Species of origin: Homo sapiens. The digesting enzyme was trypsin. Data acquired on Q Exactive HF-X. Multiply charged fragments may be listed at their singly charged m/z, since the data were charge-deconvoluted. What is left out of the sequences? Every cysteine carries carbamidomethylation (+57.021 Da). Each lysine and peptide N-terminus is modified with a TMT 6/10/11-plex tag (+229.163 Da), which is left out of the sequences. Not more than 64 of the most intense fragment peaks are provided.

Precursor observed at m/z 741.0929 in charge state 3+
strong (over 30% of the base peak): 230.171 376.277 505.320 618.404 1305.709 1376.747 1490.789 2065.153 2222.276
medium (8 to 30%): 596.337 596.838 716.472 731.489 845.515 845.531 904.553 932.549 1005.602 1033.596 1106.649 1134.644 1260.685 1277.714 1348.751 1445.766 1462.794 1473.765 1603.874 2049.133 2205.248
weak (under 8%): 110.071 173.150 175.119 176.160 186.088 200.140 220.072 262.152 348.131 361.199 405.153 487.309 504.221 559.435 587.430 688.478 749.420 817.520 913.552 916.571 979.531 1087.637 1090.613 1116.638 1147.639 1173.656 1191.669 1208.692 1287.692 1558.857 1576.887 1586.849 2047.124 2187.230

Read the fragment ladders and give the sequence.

The precursor is at m/z 741.0929, its charge is 3+, and its neutral mass is 2220.257 Da.

y ions read from the C-terminal end; the starting point is water plus a proton (19.018):
y1 376.277: +357.259 = K(+229.16)
y2 505.320: +129.043 = E
y3 618.404: +113.084 = L/I
y4 731.489: +113.085 = L/I
y5 845.531: +114.042 = N
y6 916.571: +71.040 = A
y8 1087.637: +171.066 = a gap (could be G + N, in either order)
Subtract the last y ion from the whole peptide (MH+): 1133.63 = a gap, left open

We read the b series from the N-terminus, starting from a proton (1.007):
b1 587.430: +586.423 = K(+229.16) with the terminal +229.16
b2 716.472: +129.042 = E
b3 845.515: +129.043 = E
b4 932.549: +87.034 = S
b5 1033.596: +101.047 = T
b6 1134.644: +101.048 = T
b7 1191.669: +57.025 = G
b8 1305.709: +114.040 = N
b9 1376.747: +71.038 = A
b10 1490.789: +114.042 = N
b11 1603.874: +113.085 = L/I
Subtracting water and the last b ion from MH+: 599.38 = a gap, left open

The sequence assigned to this spectrum is KEESTTGNANLLEK, and its computed mass is 2220.257 Da. Note that the steps do not separate L from I.

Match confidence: high, 99%
Identified fragments: internal NA = 186.088 | whole tag = 230.171 | y1 = 376.277 | y2-H2O = 487.309 | y2 = 505.320 | a1 = 559.435 | b1 = 587.430 | b7++ = 596.337 | b7++ isotope = 596.838 | y3 = 618.404 | a2 = 688.478 | b2 = 716.472 | y4 = 731.489 | a3 = 817.520 | b3 = 845.515 | y5 = 845.531 | a4 = 904.553 | y6 = 916.571 | b4 = 932.549 | a5 = 1005.602 | b5 = 1033.596 | y8 = 1087.637 | a6 = 1106.649 | b6-H2O = 1116.638 | b6 = 1134.644 | b7-H2O = 1173.656 | b7 = 1191.669 | a8 = 1277.714 | b8-H2O = 1287.692 | b8 = 1305.709 | a9 = 1348.751 | b9 = 1376.747 | a10 = 1462.794 | b10-NH3 = 1473.765 | b10 = 1490.789 | b11-NH3 = 1586.849 | b11 = 1603.874